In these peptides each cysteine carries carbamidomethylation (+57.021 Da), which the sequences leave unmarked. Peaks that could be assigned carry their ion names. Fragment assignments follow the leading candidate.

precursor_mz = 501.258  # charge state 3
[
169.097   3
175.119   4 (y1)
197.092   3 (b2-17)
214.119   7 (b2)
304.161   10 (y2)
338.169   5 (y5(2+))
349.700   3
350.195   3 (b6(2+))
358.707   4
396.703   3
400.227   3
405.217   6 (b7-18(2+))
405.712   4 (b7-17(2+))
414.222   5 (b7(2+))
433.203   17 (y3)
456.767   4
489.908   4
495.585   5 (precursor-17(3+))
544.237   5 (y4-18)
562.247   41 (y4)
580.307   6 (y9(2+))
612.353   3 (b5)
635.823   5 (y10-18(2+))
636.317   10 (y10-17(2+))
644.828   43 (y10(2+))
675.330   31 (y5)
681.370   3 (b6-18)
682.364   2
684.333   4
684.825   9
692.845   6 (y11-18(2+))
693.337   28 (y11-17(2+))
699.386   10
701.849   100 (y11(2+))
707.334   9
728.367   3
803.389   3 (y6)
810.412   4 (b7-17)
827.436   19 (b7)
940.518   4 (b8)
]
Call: VNERLSQLEEER
Match probability: 99%
PTMs: none; Elemental formula: C61H104N20O24; Theoretical neutral mass: 1500.7532 Da; Order not shown by the fragments: R4-L5

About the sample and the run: Sample details: run type: standard. For these spectra the fragmentation method was HCD. Source: synthetic peptides.